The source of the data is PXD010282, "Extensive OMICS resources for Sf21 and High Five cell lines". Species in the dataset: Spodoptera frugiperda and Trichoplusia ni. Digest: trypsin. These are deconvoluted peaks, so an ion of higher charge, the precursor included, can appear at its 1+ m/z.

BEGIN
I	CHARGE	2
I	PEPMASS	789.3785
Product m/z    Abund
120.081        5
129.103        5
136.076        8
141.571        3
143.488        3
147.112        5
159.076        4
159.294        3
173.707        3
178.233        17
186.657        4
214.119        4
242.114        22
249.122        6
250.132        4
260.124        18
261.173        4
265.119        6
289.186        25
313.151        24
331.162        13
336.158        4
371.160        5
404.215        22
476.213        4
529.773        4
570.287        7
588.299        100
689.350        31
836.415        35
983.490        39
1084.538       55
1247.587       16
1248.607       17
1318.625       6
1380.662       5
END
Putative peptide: TGTAYTFFTPSN[Deamidated]AAK [firm, 98%]
Chemical formula: C72H104N16O24
Explained intensity: 86%
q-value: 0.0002
Precursor neutral mass: 1576.742 Da
Residues the ladder does not order: T1-G2, P10-S11
Annotated peaks:
* 120.081 = imm F
* 129.103 = y1-H2O
* 136.076 = imm Y
* 147.112 = y1
* 159.076 = b2
* 242.114 = b3-H2O
* 249.122 = int. TF
* 260.124 = b3
* 265.119 = int. YT
* 289.186 = y3
* 313.151 = b4-H2O
* 331.162 = b4
* 336.158 = int. TAY
* 404.215 = y4
* 476.213 = b5-H2O
* 570.287 = y6-H2O
* 588.299 = y6
* 689.350 = y7
* 836.415 = y8
* 983.490 = y9
* 1084.538 = y10
* 1247.587 = y11
* 1318.625 = y12